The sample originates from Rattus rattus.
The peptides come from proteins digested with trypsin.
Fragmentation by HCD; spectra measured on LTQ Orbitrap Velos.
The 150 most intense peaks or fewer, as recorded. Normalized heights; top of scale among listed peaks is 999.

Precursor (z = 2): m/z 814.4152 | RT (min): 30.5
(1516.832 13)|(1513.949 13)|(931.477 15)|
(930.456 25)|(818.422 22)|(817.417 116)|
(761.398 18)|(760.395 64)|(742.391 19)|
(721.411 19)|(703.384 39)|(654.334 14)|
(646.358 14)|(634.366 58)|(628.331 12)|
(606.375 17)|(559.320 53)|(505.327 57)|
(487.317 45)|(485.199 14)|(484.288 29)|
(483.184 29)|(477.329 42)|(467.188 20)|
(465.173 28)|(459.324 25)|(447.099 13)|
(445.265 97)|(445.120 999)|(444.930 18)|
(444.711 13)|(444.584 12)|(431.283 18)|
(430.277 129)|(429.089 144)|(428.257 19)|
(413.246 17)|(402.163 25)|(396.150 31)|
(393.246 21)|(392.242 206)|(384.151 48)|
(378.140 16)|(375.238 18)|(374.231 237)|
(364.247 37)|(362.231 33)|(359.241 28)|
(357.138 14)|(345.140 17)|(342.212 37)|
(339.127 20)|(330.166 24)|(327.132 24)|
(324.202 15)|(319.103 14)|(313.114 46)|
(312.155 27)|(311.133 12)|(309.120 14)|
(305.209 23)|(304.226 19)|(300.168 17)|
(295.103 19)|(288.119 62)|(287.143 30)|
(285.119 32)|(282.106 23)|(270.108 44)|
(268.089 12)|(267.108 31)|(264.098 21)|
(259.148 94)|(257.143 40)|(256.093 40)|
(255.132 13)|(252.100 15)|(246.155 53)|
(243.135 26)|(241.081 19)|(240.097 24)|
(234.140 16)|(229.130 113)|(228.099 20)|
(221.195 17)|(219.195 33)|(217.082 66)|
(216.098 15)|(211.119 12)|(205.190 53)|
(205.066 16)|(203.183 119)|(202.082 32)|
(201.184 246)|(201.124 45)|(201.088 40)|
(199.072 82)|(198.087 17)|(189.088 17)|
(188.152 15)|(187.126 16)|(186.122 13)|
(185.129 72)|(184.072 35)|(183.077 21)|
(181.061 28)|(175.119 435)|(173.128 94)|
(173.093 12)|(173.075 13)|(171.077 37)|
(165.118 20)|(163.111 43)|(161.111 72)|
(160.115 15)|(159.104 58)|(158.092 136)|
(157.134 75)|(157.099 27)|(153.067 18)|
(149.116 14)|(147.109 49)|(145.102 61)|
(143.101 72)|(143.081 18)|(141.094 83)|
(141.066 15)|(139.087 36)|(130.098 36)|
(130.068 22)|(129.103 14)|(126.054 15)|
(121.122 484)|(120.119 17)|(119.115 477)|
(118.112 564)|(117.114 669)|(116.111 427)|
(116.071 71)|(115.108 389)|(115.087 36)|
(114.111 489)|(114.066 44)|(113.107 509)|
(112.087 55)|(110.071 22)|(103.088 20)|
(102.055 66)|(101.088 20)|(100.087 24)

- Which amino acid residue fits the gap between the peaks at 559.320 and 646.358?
  Gap of 87.038 observed, consistent with residue mass 87.032 for serine (S).

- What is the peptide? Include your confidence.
  #1 [iTRAQ8plex]-SLESM[Oxidation]GGSEALAR (high)

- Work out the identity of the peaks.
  [(102.06, "imm E"), (112.09, "imm R-NH3"), (113.11, "reporter ion"), (114.11, "reporter ion"), (115.11, "reporter ion"), (116.11, "reporter ion"), (117.11, "reporter ion"), (118.11, "reporter ion"), (119.12, "reporter ion"), (120.12, "reporter ion"), (121.12, "reporter ion"), (158.09, "y1-NH3+"), (175.12, "y1+"), (184.07, "GGS-H2O internal"), (202.08, "GGS internal"), (229.13, "y2-NH3+"), (246.16, "y2+"), (270.11, "SEA-H2O internal"), (288.12, "SEA internal"), (305.21, "intact tag"), (312.16, "LES-H2O internal"), (330.17, "LES internal"), (342.21, "y3-NH3+"), (345.14, "GSEA internal"), (359.24, "y3+"), (364.25, "a1+"), (392.24, "b1+"), (393.25, "b1+ iso1"), (413.25, "y4-NH3+"), (430.28, "y4+"), (431.28, "y4+ iso1"), (477.33, "a2+"), (487.32, "b2-H2O+"), (505.33, "b2+"), (559.32, "y5+"), (606.38, "a3+"), (628.33, "y6-H2O+"), (634.37, "b3+"), (646.36, "y6+"), (703.38, "y7+"), (721.41, "b4+"), (742.39, "y8-H2O+"), (760.40, "y8+"), (761.40, "y8+ iso1"), (930.46, "y10-CH4SO+")]

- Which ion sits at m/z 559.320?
  m/z 559.320: y5+, the last 5 residues (EALAR), charge 1+.

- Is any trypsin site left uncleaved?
  Missed cleavages: none.